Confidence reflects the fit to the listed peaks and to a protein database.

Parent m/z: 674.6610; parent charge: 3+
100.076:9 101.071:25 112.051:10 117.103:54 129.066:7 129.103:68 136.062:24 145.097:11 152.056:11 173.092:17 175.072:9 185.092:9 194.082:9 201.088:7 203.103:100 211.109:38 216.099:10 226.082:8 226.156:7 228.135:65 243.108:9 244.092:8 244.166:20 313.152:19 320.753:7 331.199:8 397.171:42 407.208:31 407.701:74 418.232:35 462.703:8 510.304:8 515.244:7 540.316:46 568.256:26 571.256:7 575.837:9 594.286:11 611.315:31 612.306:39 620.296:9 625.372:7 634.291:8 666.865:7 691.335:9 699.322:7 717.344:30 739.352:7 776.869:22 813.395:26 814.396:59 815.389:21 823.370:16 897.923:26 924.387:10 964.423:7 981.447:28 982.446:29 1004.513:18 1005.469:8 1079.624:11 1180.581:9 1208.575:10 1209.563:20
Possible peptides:
1) VQNQGGANRDPAPPSN(deam)SKPS (confidence 90%)
Matched intensity: 43% | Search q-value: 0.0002 | Measured neutral mass: 2020.961 Da | Stretches of unproven order: V1-Q2, N3-Q4, G5-A12, S15-N16, P19-S20
Assigned peaks:
203.10 → y2+
407.70 → y8++
228.14 → b2+
814.40 → y8+
397.17 → int(PPSN(deam))
211.11 → b2-NH3+
418.23 → y4+
717.34 → y7+
897.92 → y18++
101.07 → imm Q
776.87 → y16++
1208.58 → b12+
185.09 → y2-H2O+
1180.58 → a12+
243.11 → int(QGG)
620.30 → y6+
331.20 → y3+
739.35 → y15-H2O++
515.24 → y5-H2O+

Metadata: Species sampled: Drosophila melanogaster. Proteins were digested with trypsin. Which instrument and fragmentation? Q Exactive and HCD.